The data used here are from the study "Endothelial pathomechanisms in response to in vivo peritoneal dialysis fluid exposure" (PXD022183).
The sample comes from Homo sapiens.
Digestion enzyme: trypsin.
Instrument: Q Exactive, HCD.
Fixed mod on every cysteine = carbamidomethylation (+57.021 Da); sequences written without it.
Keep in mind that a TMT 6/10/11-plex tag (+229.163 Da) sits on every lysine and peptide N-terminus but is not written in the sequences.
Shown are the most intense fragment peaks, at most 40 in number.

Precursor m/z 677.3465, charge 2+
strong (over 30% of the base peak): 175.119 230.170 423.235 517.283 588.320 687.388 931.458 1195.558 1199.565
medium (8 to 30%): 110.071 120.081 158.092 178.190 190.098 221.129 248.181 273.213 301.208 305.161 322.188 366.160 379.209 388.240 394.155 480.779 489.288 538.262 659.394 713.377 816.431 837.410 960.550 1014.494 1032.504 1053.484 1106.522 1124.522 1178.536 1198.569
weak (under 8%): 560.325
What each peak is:
| m/z | ion |
|---|---|
| 423.235 | y3 |
| 175.119 | y1 |
| 588.320 | b4 |
| 931.458 | b7 |
| 230.170 | cleaved tag |
| 687.388 | b5 |
| 517.283 | b3 |
| 1053.484 | y9 |
| 120.081 | imm. F |
| 538.262 | y4 |
| 837.410 | y7 |
| 301.208 | b1 |
| 816.431 | b6 |
| 158.092 | y1-NH3 |
| 273.213 | a1 |
| 305.161 | y2-NH3 |
| 489.288 | a3 |
| 322.188 | y2 |
| 1032.504 | b8 |
| 388.240 | b2 |
| 659.394 | a5 |
| 1014.494 | b8-H2O |
| 560.325 | a4 |
ID: ASEAVEDTFR (prob. 0.99)
Theoretical neutral mass: 1352.6775 Da; Explained intensity: 68%; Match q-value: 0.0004; Source protein: Chondroitin sulfate proteoglycan 4 (CSPG4, Q6UVK1); Location: 865-874; Measured neutral mass: 1352.678 Da; Residues whose order the peaks leave open: none